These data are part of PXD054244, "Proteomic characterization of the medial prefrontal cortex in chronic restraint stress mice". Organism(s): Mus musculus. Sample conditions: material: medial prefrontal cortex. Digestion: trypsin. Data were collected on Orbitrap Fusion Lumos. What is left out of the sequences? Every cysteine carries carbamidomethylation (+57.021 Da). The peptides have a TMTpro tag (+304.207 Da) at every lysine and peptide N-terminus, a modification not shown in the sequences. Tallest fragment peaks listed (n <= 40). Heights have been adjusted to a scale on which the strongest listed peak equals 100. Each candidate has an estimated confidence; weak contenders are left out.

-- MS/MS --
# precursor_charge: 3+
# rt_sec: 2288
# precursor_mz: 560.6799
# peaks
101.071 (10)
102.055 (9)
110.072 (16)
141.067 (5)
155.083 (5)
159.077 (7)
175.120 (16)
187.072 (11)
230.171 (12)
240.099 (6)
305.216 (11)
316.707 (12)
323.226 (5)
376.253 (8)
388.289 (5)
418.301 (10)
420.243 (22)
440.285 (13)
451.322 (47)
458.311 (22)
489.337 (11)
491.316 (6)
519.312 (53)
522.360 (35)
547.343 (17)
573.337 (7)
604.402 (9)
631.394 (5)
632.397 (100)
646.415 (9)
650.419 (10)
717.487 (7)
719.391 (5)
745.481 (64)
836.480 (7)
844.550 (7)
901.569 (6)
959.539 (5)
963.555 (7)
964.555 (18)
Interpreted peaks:
451.322,y1+ +K
522.360,y2+ +A
650.419,y3+ +Q
836.480,y5+ +GE
420.243,b1+ +D
519.312,b2+ +V
632.397,b3+ +I
745.481,b4+ +L
844.550,b5+ +V
901.569,b6+ +G
491.316,a2+
604.402,a3+
717.487,a4+
159.077,GE-CO internal
187.072,GE internal
101.071,imm(Q)
102.055,imm(E)
305.216,cleaved tag
Interpretation: DVILVGEQAK (99%)
Monoisotopic mass: 1679.0115 Da
Precursor error: +3.8 ppm
Explained intensity: 66%
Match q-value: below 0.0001
From protein: Guanylate cyclase soluble subunit alpha-2 (Gucy1a2, F8VQK3)
Protein positions: 449-458
Order not fixed by the main ion series: none